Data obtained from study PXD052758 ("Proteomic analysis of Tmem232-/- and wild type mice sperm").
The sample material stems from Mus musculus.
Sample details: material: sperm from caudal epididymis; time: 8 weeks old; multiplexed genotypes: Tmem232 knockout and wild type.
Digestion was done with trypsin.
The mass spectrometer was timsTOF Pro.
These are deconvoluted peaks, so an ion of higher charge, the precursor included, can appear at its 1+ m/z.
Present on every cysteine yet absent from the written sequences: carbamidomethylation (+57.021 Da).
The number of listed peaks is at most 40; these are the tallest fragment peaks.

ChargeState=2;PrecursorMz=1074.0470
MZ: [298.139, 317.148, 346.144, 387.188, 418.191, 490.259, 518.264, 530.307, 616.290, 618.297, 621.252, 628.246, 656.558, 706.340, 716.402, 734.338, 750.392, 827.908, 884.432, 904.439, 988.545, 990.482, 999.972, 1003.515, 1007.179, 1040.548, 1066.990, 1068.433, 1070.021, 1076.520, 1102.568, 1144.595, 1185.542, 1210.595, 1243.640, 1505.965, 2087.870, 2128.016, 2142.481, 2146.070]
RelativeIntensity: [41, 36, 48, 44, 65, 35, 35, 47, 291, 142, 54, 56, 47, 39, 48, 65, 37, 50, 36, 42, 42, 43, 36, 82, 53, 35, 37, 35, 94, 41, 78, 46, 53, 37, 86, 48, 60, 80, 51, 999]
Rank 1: IN[+0.9840]SAAFEAVVVTNTIPQEDK (strong)
Chemical formula: C94H151N23O34
Monoisotopic mass: 2146.0794 Da
Cleavages seen: 6 of 19
Fragment annotation: 616.290 y5 | 1144.595 y10 | 1243.640 y11 | 387.188 b4 | 734.338 b7 | 904.439 b9 | 1003.515 b10 | 1102.568 b11 | 298.139 b3-18 | 706.340 a7 | 317.148 int(TNT)